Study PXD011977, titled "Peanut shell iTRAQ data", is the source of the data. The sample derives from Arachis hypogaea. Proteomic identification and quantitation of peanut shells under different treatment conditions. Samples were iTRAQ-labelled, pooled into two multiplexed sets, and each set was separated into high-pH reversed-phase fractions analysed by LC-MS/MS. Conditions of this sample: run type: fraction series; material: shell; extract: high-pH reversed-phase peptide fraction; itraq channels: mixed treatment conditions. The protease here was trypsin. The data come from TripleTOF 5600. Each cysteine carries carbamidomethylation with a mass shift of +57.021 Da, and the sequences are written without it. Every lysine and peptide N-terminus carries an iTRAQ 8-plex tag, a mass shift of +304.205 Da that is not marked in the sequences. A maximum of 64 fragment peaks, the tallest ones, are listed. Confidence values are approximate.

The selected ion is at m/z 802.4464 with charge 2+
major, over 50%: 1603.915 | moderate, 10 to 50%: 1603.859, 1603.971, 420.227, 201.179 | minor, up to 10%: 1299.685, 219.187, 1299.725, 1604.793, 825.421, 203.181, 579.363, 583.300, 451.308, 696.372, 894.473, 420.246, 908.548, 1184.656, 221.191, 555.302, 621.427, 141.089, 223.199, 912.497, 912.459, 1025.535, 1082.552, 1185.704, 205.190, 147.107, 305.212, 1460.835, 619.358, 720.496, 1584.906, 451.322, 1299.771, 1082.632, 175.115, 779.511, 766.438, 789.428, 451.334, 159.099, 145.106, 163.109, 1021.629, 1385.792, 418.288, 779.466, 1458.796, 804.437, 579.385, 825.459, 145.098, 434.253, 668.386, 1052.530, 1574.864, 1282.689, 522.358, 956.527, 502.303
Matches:
1. DYLESLGAK: 0.90
PTMs: only the fixed ones | Precursor mass error: -18.4 ppm | Share of listed intensity explained: 44% | Backbone bonds with an ion: 8 of 8 | Measured neutral mass: 1602.878 Da | Order taken from the database: none
Annotated peaks: 305.212 -> intact tag; 420.246 -> b1+; 451.322 -> y1+; 502.303 -> y7-H2O++; 522.358 -> y2+; 555.302 -> a2+; 579.385 -> y3+; 583.300 -> b2+; 668.386 -> a3+; 779.511 -> y5+; 825.421 -> b4+; 894.473 -> b5-H2O+; 908.548 -> y6+; 912.459 -> b5+; 1021.629 -> y7+; 1025.535 -> b6+; 1082.552 -> b7+; 1603.915 -> precursor+